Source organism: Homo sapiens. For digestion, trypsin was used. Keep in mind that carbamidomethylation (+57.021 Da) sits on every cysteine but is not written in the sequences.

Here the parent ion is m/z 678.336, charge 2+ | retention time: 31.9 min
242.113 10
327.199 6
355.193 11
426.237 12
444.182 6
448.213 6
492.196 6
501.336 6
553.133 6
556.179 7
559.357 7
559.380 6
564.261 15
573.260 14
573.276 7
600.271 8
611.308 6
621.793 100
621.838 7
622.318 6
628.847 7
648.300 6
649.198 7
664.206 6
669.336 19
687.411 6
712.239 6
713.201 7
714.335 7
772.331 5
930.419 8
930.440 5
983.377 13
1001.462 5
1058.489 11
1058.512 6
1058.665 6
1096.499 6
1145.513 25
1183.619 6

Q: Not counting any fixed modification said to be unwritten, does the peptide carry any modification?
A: Yes. Mods: phosphorylation on Y6.

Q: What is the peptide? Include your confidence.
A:
1. LPSGAY(ph)EGGALIK (prob. 0.99)

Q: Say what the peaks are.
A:
242.113 int(PSG)
327.199 a4
355.193 b4
426.237 b5
501.336 y5
556.179 int(PSGAY(ph))
564.261 y11-H2O²⁺
573.260 y11²⁺
621.793 y12²⁺
669.336 prec-H2O²⁺
687.411 y7
930.440 y8
983.377 b10
1001.462 y9
1058.489 y10
1145.513 y11

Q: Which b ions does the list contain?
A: b4, b5 and b10.

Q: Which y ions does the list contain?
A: y5, y7, y8, y9, y10, y11 and y12.